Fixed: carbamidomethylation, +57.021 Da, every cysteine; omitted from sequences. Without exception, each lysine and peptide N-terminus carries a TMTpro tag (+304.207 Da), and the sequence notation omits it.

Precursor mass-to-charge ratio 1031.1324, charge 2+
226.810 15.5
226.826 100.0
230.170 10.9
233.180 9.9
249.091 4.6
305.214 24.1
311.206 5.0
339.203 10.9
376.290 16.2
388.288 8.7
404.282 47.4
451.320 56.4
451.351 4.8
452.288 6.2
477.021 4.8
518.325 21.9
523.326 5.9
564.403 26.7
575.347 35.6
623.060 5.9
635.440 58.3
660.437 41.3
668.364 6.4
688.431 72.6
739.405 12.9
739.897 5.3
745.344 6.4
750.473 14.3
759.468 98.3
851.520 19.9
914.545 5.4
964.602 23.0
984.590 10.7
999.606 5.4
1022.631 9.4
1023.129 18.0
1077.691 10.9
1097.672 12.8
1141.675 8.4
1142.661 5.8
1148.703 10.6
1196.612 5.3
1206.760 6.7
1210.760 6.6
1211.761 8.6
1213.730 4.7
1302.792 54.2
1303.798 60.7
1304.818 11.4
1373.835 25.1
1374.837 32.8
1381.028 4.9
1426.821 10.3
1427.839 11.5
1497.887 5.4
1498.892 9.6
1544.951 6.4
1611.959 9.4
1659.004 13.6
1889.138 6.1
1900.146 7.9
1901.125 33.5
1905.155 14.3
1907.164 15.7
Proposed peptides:
1. VNGIAPGAILTDALK, near certain, 99%
Mods: only the fixed ones | Calculated mass: 2060.2491 Da | Backbone bonds with an ion: 12 of 14 | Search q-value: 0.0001 | Precursor neutral mass: 2060.250 Da
Interpreted peaks: {"305.214": "intact tag", "339.203": "int. GIAP", "376.290": "a(1)", "404.282": "b(1)", "451.320": "y(1)", "452.288": "int. PGAIL", "518.325": "b(2)", "564.403": "y(2)", "575.347": "b(3)", "635.440": "y(3)", "660.437": "a(4)", "688.431": "b(4)", "750.473": "y(4)", "759.468": "b(5)", "851.520": "y(5)", "964.602": "y(6)", "984.590": "b(8)", "1022.631": "precursor-NH3^2+", "1023.129": "precursor-NH3^2+ isotope", "1077.691": "y(7)", "1097.672": "b(9)", "1210.760": "b(10)", "1211.761": "b(10) isotope", "1302.792": "y(10)", "1303.798": "y(10) isotope", "1373.835": "y(11)", "1374.837": "y(11) isotope", "1426.821": "b(12)"}

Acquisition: The peptides result from digestion with trypsin. Run on Orbitrap Fusion Lumos.